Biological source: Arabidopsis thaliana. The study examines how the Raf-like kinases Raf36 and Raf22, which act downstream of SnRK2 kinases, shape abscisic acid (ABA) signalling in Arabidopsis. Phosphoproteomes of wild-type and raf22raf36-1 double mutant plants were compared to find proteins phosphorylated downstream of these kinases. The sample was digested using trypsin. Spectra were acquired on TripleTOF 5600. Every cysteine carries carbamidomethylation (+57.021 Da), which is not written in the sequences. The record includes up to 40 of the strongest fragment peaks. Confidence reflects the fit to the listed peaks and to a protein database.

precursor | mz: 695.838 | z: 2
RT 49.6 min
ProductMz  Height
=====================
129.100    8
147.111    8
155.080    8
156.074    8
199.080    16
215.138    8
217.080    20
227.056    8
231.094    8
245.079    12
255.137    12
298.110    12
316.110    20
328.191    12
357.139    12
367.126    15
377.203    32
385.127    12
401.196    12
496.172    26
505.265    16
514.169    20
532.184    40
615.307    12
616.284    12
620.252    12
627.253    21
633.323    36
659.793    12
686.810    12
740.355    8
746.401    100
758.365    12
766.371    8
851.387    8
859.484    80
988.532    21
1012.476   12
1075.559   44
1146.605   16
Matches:
#1 EDASEIIQQTEK, probability 0.99
Molecular formula: C57H95N15O25; Intensity explained: 69%; Backbone bonds with an ion: 9 of 11; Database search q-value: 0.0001; Measured neutral mass: 1389.661 Da
Peak assignments: y1 147.111, y3 377.203, y4 505.265, y5 633.323, y6 746.401, y7 859.484, y8 988.532, y9 1075.559, y10 1146.605, b2 245.079, b3 316.110, b5 532.184, b7 758.365, y5-H2O 615.307, y5-NH3 616.284, b5-H2O 514.169, b6-H2O 627.253, b7-H2O 740.355, a2 217.080